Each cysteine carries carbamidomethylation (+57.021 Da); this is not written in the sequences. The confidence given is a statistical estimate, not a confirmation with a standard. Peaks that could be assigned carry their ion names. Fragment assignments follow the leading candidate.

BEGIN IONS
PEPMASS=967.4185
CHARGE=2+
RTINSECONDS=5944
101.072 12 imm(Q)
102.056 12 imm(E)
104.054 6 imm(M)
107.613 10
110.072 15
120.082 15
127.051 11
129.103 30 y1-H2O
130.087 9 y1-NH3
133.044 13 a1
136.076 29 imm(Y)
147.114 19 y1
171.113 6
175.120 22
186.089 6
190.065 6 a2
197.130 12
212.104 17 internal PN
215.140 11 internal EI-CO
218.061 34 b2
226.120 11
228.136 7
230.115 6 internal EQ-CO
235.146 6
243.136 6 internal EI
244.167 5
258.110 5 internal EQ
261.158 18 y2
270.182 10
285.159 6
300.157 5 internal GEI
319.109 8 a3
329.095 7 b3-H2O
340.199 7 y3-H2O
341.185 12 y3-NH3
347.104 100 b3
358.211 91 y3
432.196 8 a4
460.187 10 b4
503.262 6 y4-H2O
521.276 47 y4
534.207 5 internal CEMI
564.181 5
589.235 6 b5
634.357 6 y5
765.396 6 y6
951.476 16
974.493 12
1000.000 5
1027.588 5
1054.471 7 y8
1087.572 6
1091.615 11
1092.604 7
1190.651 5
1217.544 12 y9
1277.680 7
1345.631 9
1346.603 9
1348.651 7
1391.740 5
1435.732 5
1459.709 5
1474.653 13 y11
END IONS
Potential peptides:
1) CGEIEQYCEMIYPNK: 0.99
Mods: only the fixed ones; Calculated monoisotopic mass: 1932.8056 Da; Mass error: +8.7 ppm; Matched intensity: 69%; Bonds covered: 12 of 14; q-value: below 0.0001; Protein: Squalene synthase ERG9 (ERG9, A0A1D8PI71); Residues whose order the peaks leave open: C1-G2, C8-E9

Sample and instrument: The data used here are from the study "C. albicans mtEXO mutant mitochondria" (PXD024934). Sample: Candida albicans. Conditions of this sample: material: isolated mitochondria; extract: FASP trypsin digest. Digestion was done with trypsin. The mass spectrometer used was LTQ Orbitrap Elite, with HCD as the fragmentation method.